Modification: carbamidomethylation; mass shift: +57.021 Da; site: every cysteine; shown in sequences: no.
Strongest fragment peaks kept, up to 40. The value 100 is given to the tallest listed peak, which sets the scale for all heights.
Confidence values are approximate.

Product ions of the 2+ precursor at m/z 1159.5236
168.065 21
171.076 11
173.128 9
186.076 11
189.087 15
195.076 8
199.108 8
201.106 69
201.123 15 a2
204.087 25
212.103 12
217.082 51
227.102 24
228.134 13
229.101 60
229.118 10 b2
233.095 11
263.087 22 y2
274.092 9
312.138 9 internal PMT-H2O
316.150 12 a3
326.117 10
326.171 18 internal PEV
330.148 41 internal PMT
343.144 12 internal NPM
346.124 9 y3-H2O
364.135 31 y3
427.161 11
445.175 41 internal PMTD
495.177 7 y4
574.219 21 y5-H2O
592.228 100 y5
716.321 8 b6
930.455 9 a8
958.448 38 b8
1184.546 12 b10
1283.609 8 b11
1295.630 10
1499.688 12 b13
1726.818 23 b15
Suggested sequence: VEDTDRLEPEVSQ[+0.9840]LNPMTDE
ID confidence: 90%
Other contenders: VEDTDRLEPEVSQLN[+0.9840]PMTDE - 5%
Molecular formula: C95H152N24O41S
Explained intensity: 54%
Cleavages seen: 10 of 19
Order not shown by the fragments: V1-E2, D3-R6, L7-E8, P9-E10, S12-Q13, L14-N15, D19-E20

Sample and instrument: Sample conditions: organism: Vibrio anguillarum. The sample was digested using trypsin. Mass spectrometer: Q Exactive. Fragmentation method: HCD.